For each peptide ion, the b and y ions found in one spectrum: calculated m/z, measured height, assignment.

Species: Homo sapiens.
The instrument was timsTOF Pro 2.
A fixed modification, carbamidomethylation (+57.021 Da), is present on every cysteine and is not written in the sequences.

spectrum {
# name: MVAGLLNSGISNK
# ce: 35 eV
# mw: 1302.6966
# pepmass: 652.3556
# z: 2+
- 231.116,728 "b2"
- 302.153,807 "b3"
- 348.188,999 "y3"
- 359.175,745 "b4"
- 518.293,903 "y5"
- 605.325,886 "y6"
- 699.386,728 "b7"
- 719.368,610 "y7"
- 832.452,367 "y8"
- 843.439,525 "b9"
- 945.536,497 "y9"
- 1002.558,705 "y10"
- 1073.595,531 "y11"
- 1172.663,474 "y12"
}

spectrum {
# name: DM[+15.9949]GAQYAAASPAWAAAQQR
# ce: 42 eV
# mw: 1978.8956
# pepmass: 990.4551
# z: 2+
- 391.128,972 "b4"
- 431.236,583 "y3"
- 502.273,999 "y4"
- 519.187,442 "b5"
- 573.310,623 "y5"
- 644.347,375 "y6"
- 682.250,919 "b6"
- 753.287,697 "b7"
- 824.324,355 "b8"
- 830.427,496 "y7"
- 895.361,778 "b9"
- 982.393,469 "b10"
- 998.517,784 "y9"
- 1085.549,691 "y10"
- 1156.586,349 "y11"
- 1227.623,751 "y12"
- 1298.660,697 "y13"
- 1461.723,570 "y14"
}

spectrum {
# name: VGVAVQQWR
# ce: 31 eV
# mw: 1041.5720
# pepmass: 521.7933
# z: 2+
- 327.203,359 "b4"
- 361.198,431 "y2"
- 426.271,331 "b5"
- 489.257,699 "y3"
- 617.315,999 "y4"
- 716.384,930 "y5"
- 787.421,849 "y6"
- 868.468,462 "b8"
- 886.489,428 "y7"
- 943.511,350 "y8"
}

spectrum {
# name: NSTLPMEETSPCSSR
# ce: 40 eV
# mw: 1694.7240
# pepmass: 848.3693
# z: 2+
- 303.130,408 "b3"
- 416.214,349 "b4"
- 509.214,189 "y4"
- 513.267,322 "b5"
- 606.266,999 "y5"
- 644.307,320 "b6"
- 693.298,703 "y6"
- 794.346,813 "y7"
- 923.389,168 "y8"
- 1003.440,389 "b9"
- 1052.431,711 "y9"
- 1183.472,285 "y10"
- 1280.525,554 "y11"
}

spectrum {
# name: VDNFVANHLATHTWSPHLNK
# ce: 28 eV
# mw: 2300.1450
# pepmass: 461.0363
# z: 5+
- 215.103,619 "b2"
- 511.299,999 "y4"
- 541.275,333 "b10²⁺"
- 608.352,630 "y5"
- 646.320,505 "b6"
- 695.383,321 "y6"
- 771.402,904 "y13²⁺"
- 881.463,797 "y7"
- 982.510,725 "y8"
- 1220.617,369 "y10"
}

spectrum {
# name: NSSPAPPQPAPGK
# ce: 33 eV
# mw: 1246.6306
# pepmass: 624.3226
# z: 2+
- 301.187,879 "y3"
- 457.204,999 "b5"
- 469.277,735 "y5"
- 554.257,170 "b6"
- 694.388,785 "y7"
- 791.441,654 "y8"
- 862.478,446 "y9"
- 959.531,986 "y10"
- 1046.563,792 "y11"
}

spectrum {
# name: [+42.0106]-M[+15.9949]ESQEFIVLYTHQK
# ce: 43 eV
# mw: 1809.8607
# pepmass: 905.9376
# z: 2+
- 406.128,551 "b3"
- 412.230,755 "y3"
- 513.278,999 "y4"
- 663.229,607 "b5"
- 676.341,437 "y5"
- 789.425,681 "y6"
- 810.297,409 "b6"
- 888.494,437 "y7"
- 923.382,528 "b7"
- 1001.578,494 "y8"
- 1148.646,261 "y9"
}

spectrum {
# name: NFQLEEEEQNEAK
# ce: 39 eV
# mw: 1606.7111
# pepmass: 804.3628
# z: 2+
- 262.119,740 "b2"
- 390.177,999 "b3"
- 461.235,708 "y4"
- 503.261,699 "b4"
- 589.294,416 "y5"
- 632.304,435 "b5"
- 718.337,611 "y6"
- 761.346,361 "b6"
- 847.379,314 "y7"
- 890.389,689 "b7"
- 976.422,559 "y8"
- 1105.464,426 "y9"
- 1218.548,513 "y10"
- 1261.533,574 "b10"
- 1346.607,333 "y11"
}

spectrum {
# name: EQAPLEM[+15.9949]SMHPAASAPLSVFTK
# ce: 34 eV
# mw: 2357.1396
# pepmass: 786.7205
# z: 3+
- 329.146,570 "b3"
- 395.229,560 "y3"
- 396.237,303 "y7²⁺"
- 705.313,999 "b13²⁺"
- 791.466,649 "y7"
- 845.918,663 "y16²⁺"
- 910.440,654 "y17²⁺"
- 949.535,733 "y9"
- 1015.508,560 "y19²⁺"
}

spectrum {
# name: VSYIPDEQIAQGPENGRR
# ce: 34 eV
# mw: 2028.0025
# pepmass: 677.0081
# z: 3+
- 350.171,150 "b3"
- 463.255,150 "b4"
- 502.284,213 "y4"
- 613.323,239 "y11²⁺"
- 631.327,275 "y5"
- 677.845,403 "y12²⁺"
- 783.885,999 "y14²⁺"
- 785.401,154 "y7"
- 840.427,150 "y15²⁺"
- 921.958,197 "y16²⁺"
- 965.474,223 "y17²⁺"
- 984.497,201 "y9"
}

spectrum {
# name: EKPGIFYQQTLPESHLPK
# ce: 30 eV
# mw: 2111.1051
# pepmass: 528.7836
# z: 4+
- 244.166,376 "y2"
- 404.222,519 "y7²⁺"
- 460.764,379 "y8²⁺"
- 482.250,176 "b8²⁺"
- 494.309,329 "y4"
- 511.287,364 "y9²⁺"
- 525.303,872 "b5"
- 575.317,343 "y10²⁺"
- 581.341,379 "y5"
- 672.372,797 "b6"
- 710.383,357 "y6"
- 720.878,212 "y12²⁺"
- 766.393,266 "b13²⁺"
- 807.436,999 "y7"
- 835.435,78 "b7"
- 920.520,240 "y8"
- 963.493,557 "b8"
- 1021.568,296 "y9"
}

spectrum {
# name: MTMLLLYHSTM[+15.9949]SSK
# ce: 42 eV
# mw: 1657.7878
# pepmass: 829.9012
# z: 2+
- 321.177,492 "y3"
- 364.136,868 "b3"
- 477.220,999 "b4"
- 590.304,105 "b5"
- 656.292,522 "y6"
- 703.388,442 "b6"
- 793.351,427 "y7"
- 866.451,718 "b7"
- 956.414,542 "y8"
- 1069.498,673 "y9"
- 1182.582,100 "y10"
}

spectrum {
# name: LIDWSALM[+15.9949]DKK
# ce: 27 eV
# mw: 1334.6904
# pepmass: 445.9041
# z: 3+
- 342.202,583 "b3"
- 537.270,827 "y4"
- 555.268,877 "y9²⁺"
- 650.354,361 "y5"
- 686.351,627 "b6"
- 721.391,805 "y6"
- 808.423,999 "y7"
- 994.503,461 "y8"
}

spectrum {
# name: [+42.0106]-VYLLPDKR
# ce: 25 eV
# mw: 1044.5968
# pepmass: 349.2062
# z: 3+
- 303.214,687 "y2"
- 314.692,679 "y5²⁺"
- 371.235,595 "y6²⁺"
- 418.234,999 "b3"
- 418.241,549 "y3"
- 531.318,441 "b4"
- 628.370,516 "b5"
- 628.378,654 "y5"
- 741.462,508 "y6"
}